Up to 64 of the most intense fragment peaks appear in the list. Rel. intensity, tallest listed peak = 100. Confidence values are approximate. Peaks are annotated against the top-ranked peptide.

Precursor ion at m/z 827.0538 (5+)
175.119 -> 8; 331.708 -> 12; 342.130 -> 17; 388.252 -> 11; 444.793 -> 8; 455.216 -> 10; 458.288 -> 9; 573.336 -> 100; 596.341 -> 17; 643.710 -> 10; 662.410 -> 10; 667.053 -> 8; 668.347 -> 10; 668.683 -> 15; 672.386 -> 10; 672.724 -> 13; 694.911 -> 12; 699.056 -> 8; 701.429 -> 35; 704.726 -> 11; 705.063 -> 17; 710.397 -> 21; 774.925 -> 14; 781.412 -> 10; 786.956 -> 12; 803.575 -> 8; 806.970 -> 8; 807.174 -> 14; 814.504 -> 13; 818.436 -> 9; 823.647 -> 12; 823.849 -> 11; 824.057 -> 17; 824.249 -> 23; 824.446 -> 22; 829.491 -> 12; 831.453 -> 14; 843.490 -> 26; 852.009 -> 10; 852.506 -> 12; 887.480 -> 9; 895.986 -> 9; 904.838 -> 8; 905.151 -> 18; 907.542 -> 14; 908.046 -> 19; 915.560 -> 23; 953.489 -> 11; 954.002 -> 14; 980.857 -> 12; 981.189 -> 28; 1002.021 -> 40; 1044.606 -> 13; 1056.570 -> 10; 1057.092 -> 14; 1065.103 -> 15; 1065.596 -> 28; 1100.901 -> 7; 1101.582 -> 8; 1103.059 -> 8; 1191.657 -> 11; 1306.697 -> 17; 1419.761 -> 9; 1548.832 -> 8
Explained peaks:
  175.119 y1
  331.708 b6²⁺
  342.130 int(PDE)
  388.252 b7²⁺
  444.793 b8²⁺
  455.216 int(PDEI)
  458.288 y8²⁺
  573.336 y5
  596.341 y10²⁺
  662.410 b6
  668.347 y17³⁺
  668.683 y17³⁺+i
  672.386 b18³⁺
  672.724 b18³⁺+i
  694.911 b12²⁺
  701.429 y6
  710.397 y12²⁺
  774.925 y13²⁺
  786.956 b14²⁺
  814.504 y7
  823.647 prec-NH3⁵⁺
  823.849 prec-NH3⁵⁺+i
  831.453 y14²⁺
  843.490 b15²⁺
  887.480 y15-NH3²⁺
  895.986 y15²⁺
  907.542 b16²⁺
  908.046 b16²⁺+i
  915.560 y8
  953.489 y16²⁺
  980.857 b26³⁺
  981.189 b26³⁺+i
  1002.021 y17²⁺
  1044.606 y9
  1056.570 b19-NH3²⁺
  1065.103 b19²⁺
  1065.596 b19²⁺+i
  1191.657 y10
  1306.697 y11
  1419.761 y12
  1548.832 y13
Call: LGRVVHIIQSREPSLKNSNPDEIEIDFETLKPSTLR - 99%
Mods: none; Calculated monoisotopic mass: 4130.2124 Da; Mass error: +4.9 ppm; Backbone bonds with an ion: 22 of 35; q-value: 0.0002; Organism: Homo sapiens; Observed mass: 4130.233 Da; Order taken from the database: L1-H6, Q9-E12, P13-S14, N17-S18, P32-L35

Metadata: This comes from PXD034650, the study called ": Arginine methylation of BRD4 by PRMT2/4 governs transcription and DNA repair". The analysed material came from Homo sapiens. The study asks how PRMT2/4-mediated arginine methylation regulates BRD4 in transcription and DNA repair. Myc-BRD4 expressed in HEK293T cells was immunoprecipitated, gel-separated and digested to map arginine methylation sites by LC-MS/MS. Sample details: strain: HEK293T; material: Myc-BRD4 immunoprecipitate gel band; genotype: overexpression of Myc-BRD4. Digestion: trypsin. Measured on Orbitrap Fusion Lumos (HCD).